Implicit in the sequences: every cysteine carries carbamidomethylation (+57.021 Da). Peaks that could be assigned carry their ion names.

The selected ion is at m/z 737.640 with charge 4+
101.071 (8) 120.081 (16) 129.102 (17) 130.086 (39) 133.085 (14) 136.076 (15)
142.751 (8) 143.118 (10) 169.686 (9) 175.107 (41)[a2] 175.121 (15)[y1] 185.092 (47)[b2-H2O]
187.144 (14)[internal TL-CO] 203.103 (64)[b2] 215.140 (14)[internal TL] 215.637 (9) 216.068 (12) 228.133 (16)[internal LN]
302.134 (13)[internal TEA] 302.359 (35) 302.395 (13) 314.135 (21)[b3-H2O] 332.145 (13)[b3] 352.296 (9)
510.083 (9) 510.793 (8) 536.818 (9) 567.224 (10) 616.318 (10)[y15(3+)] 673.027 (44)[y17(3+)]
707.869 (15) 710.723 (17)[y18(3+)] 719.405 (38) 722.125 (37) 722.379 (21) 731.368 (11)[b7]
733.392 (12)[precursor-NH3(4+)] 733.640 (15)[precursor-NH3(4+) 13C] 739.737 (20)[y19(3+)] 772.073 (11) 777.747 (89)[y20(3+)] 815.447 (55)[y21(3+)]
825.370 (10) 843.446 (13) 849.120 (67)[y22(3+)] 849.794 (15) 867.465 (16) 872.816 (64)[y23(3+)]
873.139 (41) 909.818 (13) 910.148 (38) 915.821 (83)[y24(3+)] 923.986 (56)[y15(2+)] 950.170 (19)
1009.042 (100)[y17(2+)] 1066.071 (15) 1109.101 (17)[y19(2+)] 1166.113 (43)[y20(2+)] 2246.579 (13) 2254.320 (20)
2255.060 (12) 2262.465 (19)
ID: TTEATLNSLGISEELKEKLRDVMVDR
Confidence in the match: 0.90
Modifications: none | Formula: C124H215N35O45S | Calculated mass: 2946.5332 Da | Share of listed intensity explained: 61% | Bonds covered: 10 of 25 | Protein match: Tyrosine-protein kinase receptor UFO (AXL, P30530) | Residues: 508-533 | Observed mass: 2946.531 Da | Order not shown by the fragments: G10-I11, S12-D25

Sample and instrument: The biological source of the sample is Homo sapiens. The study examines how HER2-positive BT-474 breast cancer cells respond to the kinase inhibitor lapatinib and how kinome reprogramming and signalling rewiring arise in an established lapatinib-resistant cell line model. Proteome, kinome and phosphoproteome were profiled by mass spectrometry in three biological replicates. Sample details: material: cultured breast cancer cells. Digestion of the proteins employed trypsin. Frag. method: HCD.